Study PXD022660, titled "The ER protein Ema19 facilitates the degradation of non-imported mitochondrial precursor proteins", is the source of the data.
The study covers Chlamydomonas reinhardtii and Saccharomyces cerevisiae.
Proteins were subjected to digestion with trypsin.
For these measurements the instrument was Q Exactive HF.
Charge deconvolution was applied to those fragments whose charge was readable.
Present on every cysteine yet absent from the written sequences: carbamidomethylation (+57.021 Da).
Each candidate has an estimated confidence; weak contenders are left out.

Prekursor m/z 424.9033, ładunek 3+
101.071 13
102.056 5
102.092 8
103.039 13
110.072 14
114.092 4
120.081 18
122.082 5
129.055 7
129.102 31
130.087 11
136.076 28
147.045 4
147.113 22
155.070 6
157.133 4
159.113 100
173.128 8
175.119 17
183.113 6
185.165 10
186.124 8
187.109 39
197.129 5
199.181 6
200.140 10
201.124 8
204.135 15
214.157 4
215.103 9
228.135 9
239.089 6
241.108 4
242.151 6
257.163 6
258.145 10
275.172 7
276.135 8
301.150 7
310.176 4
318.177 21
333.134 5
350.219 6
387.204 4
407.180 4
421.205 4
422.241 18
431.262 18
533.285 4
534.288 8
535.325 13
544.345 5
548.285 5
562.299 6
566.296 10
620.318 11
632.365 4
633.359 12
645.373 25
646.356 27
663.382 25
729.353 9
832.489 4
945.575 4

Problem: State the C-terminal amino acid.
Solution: Lysine (K).

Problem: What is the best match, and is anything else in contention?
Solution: LVHSEYLINGK
Certainty: very high

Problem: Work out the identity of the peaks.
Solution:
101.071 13 unassigned
102.056 5 Imm-E
102.092 8 unassigned
103.039 13 unassigned
110.072 14 Imm-H
114.092 4 unassigned
120.081 18 unassigned
122.082 5 unassigned
129.055 7 unassigned
129.102 31 y1-H2O
130.087 11 y1-NH3
136.076 28 Imm-Y
147.045 4 unassigned
147.113 22 y1
155.070 6 unassigned
157.133 4 unassigned
159.113 100 unassigned
173.128 8 unassigned
175.119 17 unassigned
183.113 6 unassigned
185.165 10 a2
186.124 8 y2-H2O
187.109 39 y2-NH3
197.129 5 unassigned
199.181 6 unassigned
200.140 10 unassigned
201.124 8 unassigned
204.135 15 y2
214.157 4 unassigned
215.103 9 unassigned
228.135 9 unassigned
239.089 6 unassigned
241.108 4 unassigned
242.151 6 unassigned
257.163 6 unassigned
258.145 10 unassigned
275.172 7 unassigned
276.135 8 unassigned
301.150 7 y3-NH3
310.176 4 unassigned
318.177 21 y3
333.134 5 unassigned
350.219 6 b3
387.204 4 unassigned
407.180 4 unassigned
421.205 4 unassigned
422.241 18 unassigned
431.262 18 y4
533.285 4 unassigned
534.288 8 unassigned
535.325 13 unassigned
544.345 5 y5
548.285 5 b5-H2O
562.299 6 unassigned
566.296 10 b5
620.318 11 unassigned
632.365 4 unassigned
633.359 12 unassigned
645.373 25 unassigned
646.356 27 unassigned
663.382 25 unassigned
729.353 9 b6
832.489 4 unassigned
945.575 4 unassigned

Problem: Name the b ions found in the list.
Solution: b3, b5 and b6.

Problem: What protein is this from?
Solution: Signal recognition particle subunit SRP68 (SRP68, P38687, Saccharomyces cerevisiae), residues 146 to 156.

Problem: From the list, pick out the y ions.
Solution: y1, y2, y3, y4 and y5.

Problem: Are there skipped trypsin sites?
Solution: No site was missed.